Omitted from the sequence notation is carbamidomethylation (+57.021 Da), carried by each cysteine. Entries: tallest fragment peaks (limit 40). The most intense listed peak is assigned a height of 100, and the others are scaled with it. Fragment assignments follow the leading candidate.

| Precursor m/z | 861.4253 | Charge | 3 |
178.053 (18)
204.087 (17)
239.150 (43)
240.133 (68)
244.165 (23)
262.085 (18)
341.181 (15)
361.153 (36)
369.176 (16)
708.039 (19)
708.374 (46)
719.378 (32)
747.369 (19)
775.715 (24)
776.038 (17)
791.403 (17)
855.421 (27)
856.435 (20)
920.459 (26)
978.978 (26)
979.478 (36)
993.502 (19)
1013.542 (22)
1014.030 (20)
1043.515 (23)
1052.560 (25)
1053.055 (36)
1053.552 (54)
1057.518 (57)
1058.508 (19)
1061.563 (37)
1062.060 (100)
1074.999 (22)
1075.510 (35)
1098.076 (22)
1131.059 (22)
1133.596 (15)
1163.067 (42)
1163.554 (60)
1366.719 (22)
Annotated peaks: y7 at 791.403 | y8 at 920.459 | y9 at 1057.518 | y12 at 1366.719 | y13^2 at 719.378 | y17^2 at 978.978 | y21^2 at 1163.067 | y21^3 at 775.715 | b2-H2O at 239.150 | b2-NH3 at 240.133 | p-NH3^3 at 855.421 | internal KPD at 341.181 | internal PDGV at 369.176 | y17^2 13C at 979.478
Sequence: QKPDGVFQEDAPVIHQ[+0.9840]EM[+15.9949]IGGLR isolated at M+1 (confidence 0.40); or QKPDGVFQ[+0.9840]EDAPVIHQ[+0.9840]EM[+15.9949]IGGLR (confidence 0.25); or Q[+0.9840]KPDGVFQEDAPVIHQ[+0.9840]EM[+15.9949]IGGLR (confidence 0.20); or anything else (confidence 0.15)
Taxon: Homo sapiens
Precursor neutral mass: 2581.254 Da (M+1 peak)

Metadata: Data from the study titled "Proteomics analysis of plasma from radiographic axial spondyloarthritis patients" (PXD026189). The sample analysed here came from Homo sapiens. Conditions of this sample: material: depleted plasma; treatment: adalimumab; clinical group: axial spondyloarthritis, responder. Protein digestion was performed with trypsin. Recorded on Q Exactive HF.